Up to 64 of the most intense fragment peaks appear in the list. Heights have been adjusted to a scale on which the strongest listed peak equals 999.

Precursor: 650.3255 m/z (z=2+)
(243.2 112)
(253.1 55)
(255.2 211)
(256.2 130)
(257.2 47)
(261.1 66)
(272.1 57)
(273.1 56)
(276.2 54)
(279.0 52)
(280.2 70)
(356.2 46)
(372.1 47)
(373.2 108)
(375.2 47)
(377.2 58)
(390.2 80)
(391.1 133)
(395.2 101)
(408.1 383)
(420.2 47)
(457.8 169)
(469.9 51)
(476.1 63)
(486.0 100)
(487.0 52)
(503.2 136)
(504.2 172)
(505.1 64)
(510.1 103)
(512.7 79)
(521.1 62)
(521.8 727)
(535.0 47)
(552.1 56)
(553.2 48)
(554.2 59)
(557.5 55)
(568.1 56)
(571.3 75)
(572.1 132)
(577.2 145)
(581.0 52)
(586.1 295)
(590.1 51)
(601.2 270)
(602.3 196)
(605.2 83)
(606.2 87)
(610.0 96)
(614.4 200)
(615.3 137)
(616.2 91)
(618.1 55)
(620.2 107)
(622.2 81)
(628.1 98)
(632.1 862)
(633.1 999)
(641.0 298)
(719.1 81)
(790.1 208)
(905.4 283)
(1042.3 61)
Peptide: AWHDASESIRK (confident)
PTMs: none | Chemical formula: C56H86N18O18 | Monoisotopic mass: 1298.6367 Da | Precursor error: -0.2 ppm | Matched intensity: 34% | Cleavages seen: 7 of 10 | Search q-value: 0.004 | Observed mass: 1298.636 Da
Fragment ions:
b3-H2O: 377.2
b3: 395.2
y4: 503.2
b4: 510.1
y9++: 521.8
b10++: 577.2
b5: 581.0
y5: 632.1
precursor-H2O++: 641.0
y6: 719.1
y7: 790.1
y8: 905.4
y9: 1042.3

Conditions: The proteins had been digested by trypsin. These are CID spectra acquired on Orbitrap Fusion Lumos. Expect fragment mass errors of up to 0.5 m/z.